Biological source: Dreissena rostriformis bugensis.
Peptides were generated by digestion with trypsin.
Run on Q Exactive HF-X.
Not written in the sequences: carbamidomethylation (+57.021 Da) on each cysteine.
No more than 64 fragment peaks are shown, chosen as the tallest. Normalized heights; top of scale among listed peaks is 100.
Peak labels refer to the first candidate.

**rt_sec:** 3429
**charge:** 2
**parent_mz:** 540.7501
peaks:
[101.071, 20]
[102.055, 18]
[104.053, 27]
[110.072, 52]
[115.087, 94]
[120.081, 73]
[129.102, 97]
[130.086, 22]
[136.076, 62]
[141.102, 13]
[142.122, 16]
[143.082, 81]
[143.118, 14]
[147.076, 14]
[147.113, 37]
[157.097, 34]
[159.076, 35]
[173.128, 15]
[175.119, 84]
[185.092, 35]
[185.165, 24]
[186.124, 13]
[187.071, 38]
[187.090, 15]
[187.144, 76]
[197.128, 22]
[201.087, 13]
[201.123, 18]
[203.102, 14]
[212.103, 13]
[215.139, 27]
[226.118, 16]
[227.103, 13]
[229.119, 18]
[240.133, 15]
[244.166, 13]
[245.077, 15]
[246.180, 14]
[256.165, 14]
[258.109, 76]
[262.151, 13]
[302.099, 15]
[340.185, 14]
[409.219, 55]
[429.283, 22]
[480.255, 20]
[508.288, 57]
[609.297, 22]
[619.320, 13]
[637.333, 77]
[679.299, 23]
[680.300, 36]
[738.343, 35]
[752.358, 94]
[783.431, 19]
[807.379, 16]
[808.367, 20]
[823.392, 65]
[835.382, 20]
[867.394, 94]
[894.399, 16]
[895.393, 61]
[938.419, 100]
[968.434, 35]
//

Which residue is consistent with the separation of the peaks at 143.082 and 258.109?
The peaks are 115.027 apart, matching aspartate (D) with residue mass 115.027.

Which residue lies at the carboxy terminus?
R = arginine.

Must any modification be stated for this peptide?
No, none to report.

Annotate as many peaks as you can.
y8+ at 938.419 | y6+ at 752.358 | a2+ at 115.087 | y1+ at 175.119 | b2+ at 143.082 | y5+ at 637.333 | b3+ at 258.109 | immonium F at 120.081 | y7+ at 823.392 | y4+ at 508.288 | y3+ at 409.219 | immonium E at 102.055 | internal-DAD at 302.099 | y5-H2O+ at 619.320

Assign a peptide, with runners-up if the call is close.
AADADEVSFR
Match probability: 0.99
Next best: none in contention

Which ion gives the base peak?
The m/z 938.419 peak is y8+, meaning the last 8 residues (DADEVSFR), charge 1+.

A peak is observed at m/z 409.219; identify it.
The peak at m/z 409.219 is y3+: the last 3 residues (SFR), charge 1+.